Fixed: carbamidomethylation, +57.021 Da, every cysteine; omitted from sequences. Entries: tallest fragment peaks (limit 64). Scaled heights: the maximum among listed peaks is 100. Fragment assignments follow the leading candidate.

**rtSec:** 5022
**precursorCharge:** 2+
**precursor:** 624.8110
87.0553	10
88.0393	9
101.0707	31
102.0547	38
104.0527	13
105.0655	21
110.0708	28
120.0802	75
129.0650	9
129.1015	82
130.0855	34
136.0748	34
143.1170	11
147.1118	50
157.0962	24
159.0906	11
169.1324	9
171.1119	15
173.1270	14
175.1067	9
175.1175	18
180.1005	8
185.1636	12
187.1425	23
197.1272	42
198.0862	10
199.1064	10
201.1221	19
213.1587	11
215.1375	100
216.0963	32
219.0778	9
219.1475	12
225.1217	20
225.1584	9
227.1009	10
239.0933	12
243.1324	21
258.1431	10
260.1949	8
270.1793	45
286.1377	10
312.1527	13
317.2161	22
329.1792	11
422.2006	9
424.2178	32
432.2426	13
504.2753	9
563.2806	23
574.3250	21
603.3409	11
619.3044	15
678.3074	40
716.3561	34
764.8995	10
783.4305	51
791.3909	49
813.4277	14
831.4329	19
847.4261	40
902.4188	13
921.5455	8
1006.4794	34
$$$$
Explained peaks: 88.04: imm D; 101.07: imm Q; 102.05: a1; 104.05: imm M; 129.10: y1-H2O; 130.09: y1-NH3; 147.11: y1; 215.14: a2; 225.12: b2-H2O; 243.13: b2; 260.19: y2; 286.14: internal DGL; 312.15: b3-H2O; 317.22: y3; 329.18: internal LSQ; 432.24: y4; 563.28: y5; 678.31: y6; 791.39: y7; 902.42: y8-NH3; 1006.48: y9
Suggested sequence: ELSQLDMDGLK (99%)
Elemental formula: C52H89N13O20S | Calculated mass: 1247.6068 Da | Precursor mass error: +0.6 ppm | Bond coverage: 8 of 10 | Observed mass: 1247.607 Da

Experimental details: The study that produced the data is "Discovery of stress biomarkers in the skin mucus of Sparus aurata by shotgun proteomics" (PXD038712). The sample is from Sparus aurata. Conditions of this sample: material: skin mucus; treatment: repeated net-handling. The enzyme used for digestion was trypsin. The instrument in this experiment was Q Exactive.